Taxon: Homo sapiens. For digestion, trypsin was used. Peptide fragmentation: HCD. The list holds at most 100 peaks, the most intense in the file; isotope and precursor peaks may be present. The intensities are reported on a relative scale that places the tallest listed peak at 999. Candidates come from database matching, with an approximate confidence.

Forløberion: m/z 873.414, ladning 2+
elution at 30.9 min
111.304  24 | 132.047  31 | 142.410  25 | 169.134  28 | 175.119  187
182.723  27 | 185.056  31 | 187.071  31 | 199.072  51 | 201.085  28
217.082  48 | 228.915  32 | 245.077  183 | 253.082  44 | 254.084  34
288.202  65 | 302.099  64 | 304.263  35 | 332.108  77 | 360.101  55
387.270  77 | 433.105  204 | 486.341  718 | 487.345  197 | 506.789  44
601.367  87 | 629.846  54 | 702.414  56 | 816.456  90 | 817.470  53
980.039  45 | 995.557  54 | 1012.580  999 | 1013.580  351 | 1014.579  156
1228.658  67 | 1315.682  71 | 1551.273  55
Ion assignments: 175.119 is y1 | 187.071 is b2 | 199.072 is ES-H2O internal | 217.082 is ES internal | 245.077 is DE internal | 288.202 is y2 | 302.099 is b3 | 332.108 is DES internal | 360.101 is DDE internal | 387.270 is y3 | 486.341 is y4 | 487.345 is y4 isotope | 506.789 is y9^2+ | 601.367 is y5 | 702.414 is y6 | 816.456 is y7 | 995.557 is y9-NH3 | 1012.580 is y9 | 1013.580 is y9 isotope | 1014.579 is y9 2nd isotope | 1228.658 is y11 | 1315.682 is y12
Ranked matches: {"ADDESSEPVNTN[Deamidated]VVLR": 0.99}
Modified residues: deamidation on N12; Chemical formula: C71H116N20O31; Monoisotopic mass: 1744.8115 Da; Matched intensity: 83%; Bonds covered: 12 of 15; Protein: Neuronal acetylcholine receptor subunit alpha-9 (CHRNA9, Q9UGM1); Location: 123-138; Precursor neutral mass: 1744.813 Da; Residues the ladder does not order: A1-D2, S6-E7, P8-V9